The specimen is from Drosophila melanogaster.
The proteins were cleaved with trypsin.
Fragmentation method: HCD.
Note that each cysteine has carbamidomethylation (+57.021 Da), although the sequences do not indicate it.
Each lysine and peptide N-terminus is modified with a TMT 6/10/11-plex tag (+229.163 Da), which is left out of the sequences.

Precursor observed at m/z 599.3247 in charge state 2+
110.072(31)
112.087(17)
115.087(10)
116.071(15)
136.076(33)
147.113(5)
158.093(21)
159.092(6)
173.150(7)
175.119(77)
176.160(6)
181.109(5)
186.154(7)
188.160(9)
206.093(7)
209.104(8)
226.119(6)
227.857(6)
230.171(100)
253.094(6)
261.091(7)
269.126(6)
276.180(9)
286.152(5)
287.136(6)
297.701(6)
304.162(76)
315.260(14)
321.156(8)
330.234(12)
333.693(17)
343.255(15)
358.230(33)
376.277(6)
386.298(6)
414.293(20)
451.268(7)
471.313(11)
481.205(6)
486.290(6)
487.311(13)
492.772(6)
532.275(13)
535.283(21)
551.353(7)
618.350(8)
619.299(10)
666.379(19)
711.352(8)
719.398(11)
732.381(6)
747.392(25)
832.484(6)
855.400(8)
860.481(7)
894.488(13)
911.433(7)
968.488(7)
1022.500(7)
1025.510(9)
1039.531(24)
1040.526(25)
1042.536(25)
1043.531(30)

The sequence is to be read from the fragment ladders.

The precursor's neutral mass is 1196.635 Da, given m/z 599.3247 and charge 2+.

y ladder (C-terminus first), start = water + proton (19.018):
y1 175.119: +156.101 = R
y2 304.162: +129.043 = E
y4 532.275: +228.113 = perhaps D + L/I, or E + V, or M + P (order unknown)
y? 855.400: +323.125 = perhaps H + W (order unknown)
The last y ion falls 342.24 short of MH+, which corresponds to L/I with the terminal +229.16

b ladder as read from the N-terminus, with a proton (1.007) as the base:
b1 343.255: +342.248 = L/I with the terminal +229.16
b2 414.293: +71.038 = A
b3 551.353: +137.060 = H
b4 666.379: +115.026 = D
b6 894.488: +228.109 = perhaps D + L/I, or E + V, or M + P (order unknown)
Subtracting water and the last b ion from MH+: 285.14 = perhaps E + R, or V + W (order unknown)

These steps get as far as LAHD{228.109}ER, leaving the gaps open. L stands for leucine or isoleucine, which have the same mass.

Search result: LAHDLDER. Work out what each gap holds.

228.109 Da is LD, whose residues add up to 228.111.
Calculated mass 1196.635 Da; observed 1196.635 Da.

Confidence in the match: confident
Explained peaks: 175.119 = y1, 304.162 = y2, 532.275 = y4, 855.400 = y7, 343.255 = b1, 414.293 = b2, 551.353 = b3, 666.379 = b4, 333.693 = b4^2+, 894.488 = b6, 158.093 = y1-17, 286.152 = y2-18, 287.136 = y2-17, 315.260 = a1, 386.298 = a2, 481.205 = internal-HDLD, 110.072 = Imm-H, 112.087 = Imm-R-17, 230.171 = whole tag